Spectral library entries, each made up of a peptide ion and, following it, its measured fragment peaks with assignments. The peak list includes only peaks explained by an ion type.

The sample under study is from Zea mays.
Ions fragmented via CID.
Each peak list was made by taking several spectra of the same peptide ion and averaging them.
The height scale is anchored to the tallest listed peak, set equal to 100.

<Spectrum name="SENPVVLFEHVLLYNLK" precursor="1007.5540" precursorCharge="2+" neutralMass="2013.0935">
<mass_to_charge>331.116 374.233 428.172 499.242 527.238 537.295 609.277 650.379 722.365 744.424 763.460 842.484 862.528 886.453 899.503 998.537 999.033 999.587 1015.498 1128.628 1275.692 1364.709 1388.772 1389.783</mass_to_charge>
<i>27.0 35.4 27.4 30.3 73.9 56.4 25.6 44.0 18.5 15.8 39.3 100.0 27.8 28.8 51.2 13.2 39.5 40.0 18.2 30.9 38.7 13.5 27.3 28.0</i>
<ann>"b3" "y3" "b4" "a5" "b5" "y4" "b6-NH3" "y5" "b7-NH3" "y12++" "y6" "y14++" "y7" "b8" "y15++" "precursor-H2O++" "precursor-NH3++" "y8" "b9" "y9" "y10" "b12" "y11" "y11 13C"</ann>
</Spectrum>
Match probability: 0.99